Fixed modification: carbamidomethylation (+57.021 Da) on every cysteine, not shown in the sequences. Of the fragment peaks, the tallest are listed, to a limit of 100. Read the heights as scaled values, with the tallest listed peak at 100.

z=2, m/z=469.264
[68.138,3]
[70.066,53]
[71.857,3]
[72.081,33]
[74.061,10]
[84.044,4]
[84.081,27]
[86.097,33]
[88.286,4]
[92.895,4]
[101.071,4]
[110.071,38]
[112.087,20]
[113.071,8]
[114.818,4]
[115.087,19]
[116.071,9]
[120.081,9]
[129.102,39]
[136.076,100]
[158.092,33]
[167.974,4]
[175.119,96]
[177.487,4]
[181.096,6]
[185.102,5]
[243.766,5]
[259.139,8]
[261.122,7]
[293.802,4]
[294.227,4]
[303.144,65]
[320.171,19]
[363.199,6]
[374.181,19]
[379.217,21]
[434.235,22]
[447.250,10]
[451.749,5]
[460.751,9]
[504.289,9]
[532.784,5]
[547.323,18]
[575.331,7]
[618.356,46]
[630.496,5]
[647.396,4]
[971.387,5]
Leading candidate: YRAIASTR, probability 0.99
PTMs: none; Chemical formula: C40H68N14O12; Explained intensity: 62%; Cleavages seen: 5 of 7; Protein's organism: Homo sapiens; Observed mass: 936.513 Da; Residues the ladder does not order: Y1-R2, S6-T7
Explained peaks: 136.076 immonium Y | 175.119 y1 | 303.144 b2-17 | 618.356 y6 | 86.097 immonium L/I | 158.092 y1-17 | 434.235 y4 | 379.217 y7-17(2+) | 112.087 immonium R-17 | 374.181 b3-17 | 320.171 b2 | 547.323 y5 | 74.061 immonium T | 504.289 b4 | 460.751 precursor-17(2+) | 259.139 y2-17 | 575.331 b5 | 363.199 y3

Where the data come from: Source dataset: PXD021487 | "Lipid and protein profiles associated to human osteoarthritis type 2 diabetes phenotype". Organism: Homo sapiens. Human articular cartilage from osteoarthritis patients with or without type 2 diabetes was profiled to find protein (and lipid) differences linked to the metabolic osteoarthritis/diabetes phenotype. The proteomic part uses label-free shotgun LC-MS/MS of cartilage digests. The sample: material: cartilage tissue; clinical group: osteoarthritis; extract: tryptic peptide digest. Proteolytic enzyme: trypsin. The spectra come from Q Exactive, and fragmentation was by HCD.